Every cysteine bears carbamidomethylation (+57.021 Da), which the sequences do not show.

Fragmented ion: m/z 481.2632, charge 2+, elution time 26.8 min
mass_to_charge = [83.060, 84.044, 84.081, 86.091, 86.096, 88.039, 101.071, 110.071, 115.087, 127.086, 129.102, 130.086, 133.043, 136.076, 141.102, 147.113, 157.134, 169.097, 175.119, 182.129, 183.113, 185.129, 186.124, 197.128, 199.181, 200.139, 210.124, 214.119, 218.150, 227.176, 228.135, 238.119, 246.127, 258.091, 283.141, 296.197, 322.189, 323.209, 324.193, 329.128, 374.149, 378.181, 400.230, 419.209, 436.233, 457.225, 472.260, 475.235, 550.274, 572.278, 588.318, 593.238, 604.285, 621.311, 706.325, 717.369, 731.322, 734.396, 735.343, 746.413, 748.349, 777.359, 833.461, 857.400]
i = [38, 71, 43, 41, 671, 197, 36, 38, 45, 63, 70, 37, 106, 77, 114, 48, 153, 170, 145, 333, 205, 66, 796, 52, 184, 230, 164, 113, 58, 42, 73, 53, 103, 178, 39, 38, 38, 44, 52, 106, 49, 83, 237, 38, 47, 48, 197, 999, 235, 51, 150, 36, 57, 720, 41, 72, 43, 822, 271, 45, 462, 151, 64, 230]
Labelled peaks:
84.044	imm. Q-NH3
86.096	imm. L/I
101.071	a1+
175.119	y1+
200.139	a2+
210.124	b2-H2O+
228.135	b2+
322.189	y2+
323.209	b3-H2O+
324.193	b3-NH3+
419.209	y3-NH3+
436.233	y3+
472.260	parent-H2O++
550.274	y4+
604.285	y5-NH3+
621.311	y5+
717.369	y6-NH3+
734.396	y6+
833.461	y7+
Putative IDs:
* QVIANNFR, probability 99%
Protein: Bacterial alpha-2-macroglobulin MG10 domain-containing protein (TGME49_288000, S8EWM8); Taxon: Toxoplasma gondii; Residues the ladder does not order: none

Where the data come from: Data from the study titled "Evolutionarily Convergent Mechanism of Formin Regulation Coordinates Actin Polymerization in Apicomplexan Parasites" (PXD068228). Organism: Toxoplasma gondii ME49. Recorded for this sample: strain: ME49; extract: in-gel tryptic digest. Proteins were cut into peptides with trypsin. Measurements were performed with Orbitrap Eclipse as the instrument.